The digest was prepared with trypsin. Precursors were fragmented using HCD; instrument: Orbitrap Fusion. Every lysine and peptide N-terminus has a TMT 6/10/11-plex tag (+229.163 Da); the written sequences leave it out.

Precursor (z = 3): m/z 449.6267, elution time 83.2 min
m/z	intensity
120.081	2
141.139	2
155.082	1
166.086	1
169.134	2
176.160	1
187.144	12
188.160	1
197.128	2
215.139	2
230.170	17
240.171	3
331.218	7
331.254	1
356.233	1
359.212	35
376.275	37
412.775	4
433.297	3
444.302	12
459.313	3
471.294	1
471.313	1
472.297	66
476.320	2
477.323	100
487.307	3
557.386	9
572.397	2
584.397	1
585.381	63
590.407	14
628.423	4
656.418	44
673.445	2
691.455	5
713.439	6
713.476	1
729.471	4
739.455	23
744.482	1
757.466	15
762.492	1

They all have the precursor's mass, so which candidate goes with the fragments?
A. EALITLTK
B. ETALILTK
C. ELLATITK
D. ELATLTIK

Answer: C

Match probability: 0.99
Peak annotations: 376.275 is y1 | 477.323 is y2 | 590.407 is y3 | 691.455 is y4 | 762.492 is y5 | 359.212 is b1 | 472.297 is b2 | 585.381 is b3 | 656.418 is b4 | 757.466 is b5 | 459.313 is y2-18 | 572.397 is y3-18 | 673.445 is y4-18 | 744.482 is y5-18 | 739.455 is b5-18 | 331.218 is a1 | 444.302 is a2 | 557.386 is a3 | 628.423 is a4 | 729.471 is a5 | 187.144 is internal-TI-28 | 197.128 is internal-TI-18 | 215.139 is internal-TI | 230.170 is cleaved tag